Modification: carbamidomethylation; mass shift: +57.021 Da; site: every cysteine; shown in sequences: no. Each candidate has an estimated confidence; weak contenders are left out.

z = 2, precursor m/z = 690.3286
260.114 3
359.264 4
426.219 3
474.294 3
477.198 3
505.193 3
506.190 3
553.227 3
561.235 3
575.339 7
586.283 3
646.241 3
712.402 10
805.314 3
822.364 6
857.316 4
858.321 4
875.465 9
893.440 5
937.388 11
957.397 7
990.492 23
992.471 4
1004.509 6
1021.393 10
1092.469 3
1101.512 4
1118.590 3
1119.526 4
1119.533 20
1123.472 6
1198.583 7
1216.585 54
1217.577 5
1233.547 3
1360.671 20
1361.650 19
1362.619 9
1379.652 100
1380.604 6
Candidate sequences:
* YPDEYHTDVLK, probability 0.99
Elemental formula: C63H90N14O21
Monoisotopic mass: 1378.6405 Da
Error: +1.6 ppm
Bonds covered: 9 of 10
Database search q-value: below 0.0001
Observed mass: 1378.643 Da
Order taken from the database: V9-L10
Matched peaks: y3+ = 359.26 | y4+ = 474.29 | a4+ = 477.20 | b4+ = 505.19 | y5+ = 575.34 | y6+ = 712.40 | b6+ = 805.31 | y7+ = 875.47 | y8+ = 1004.51 | b8+ = 1021.39 | y9-H2O+ = 1101.51 | y9+ = 1119.53 | y10-H2O+ = 1198.58 | y10+ = 1216.59 | b10+ = 1233.55 | prec+ = 1379.65

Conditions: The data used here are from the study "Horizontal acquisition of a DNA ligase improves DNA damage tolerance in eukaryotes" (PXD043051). Sample origin: Adineta vaga. Proteins were cut into peptides with trypsin. MS used: timsTOF Pro.